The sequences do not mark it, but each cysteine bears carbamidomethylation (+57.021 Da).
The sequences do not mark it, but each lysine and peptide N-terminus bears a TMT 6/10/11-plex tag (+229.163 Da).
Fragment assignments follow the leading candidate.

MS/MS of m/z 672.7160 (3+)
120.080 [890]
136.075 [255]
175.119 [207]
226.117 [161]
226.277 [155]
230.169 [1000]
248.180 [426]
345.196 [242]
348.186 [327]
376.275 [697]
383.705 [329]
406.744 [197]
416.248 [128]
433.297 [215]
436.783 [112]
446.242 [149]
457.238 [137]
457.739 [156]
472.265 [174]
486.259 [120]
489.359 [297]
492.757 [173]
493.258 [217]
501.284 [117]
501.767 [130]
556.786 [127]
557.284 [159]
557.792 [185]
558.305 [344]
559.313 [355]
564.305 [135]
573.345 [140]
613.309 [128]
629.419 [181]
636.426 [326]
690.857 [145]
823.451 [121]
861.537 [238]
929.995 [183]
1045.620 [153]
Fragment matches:
230.169	cleaved tag
120.080	imm(F)
376.275	y1
636.426	y3
489.359	y2
345.196	b1
861.537	y5
1045.620	y7
690.857	b10++
613.309	b3-NH3
823.451	b5-NH3
486.259	b6++
Matches: {"N(+0.98)REPLMPSPQFIK": 0.99}
Formula: C86[13C]8H152N20[15N]2O24S; Error: -0.9 ppm; Explained intensity: 44%; Organism: Homo sapiens; Measured neutral mass: 2015.126 Da; Residues whose order the peaks leave open: R2-M6, P7-S8, P9-Q10

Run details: The sample analysed here came from Homo sapiens. enzyme=trypsin. Instrument: Orbitrap Fusion; fragmentation: HCD.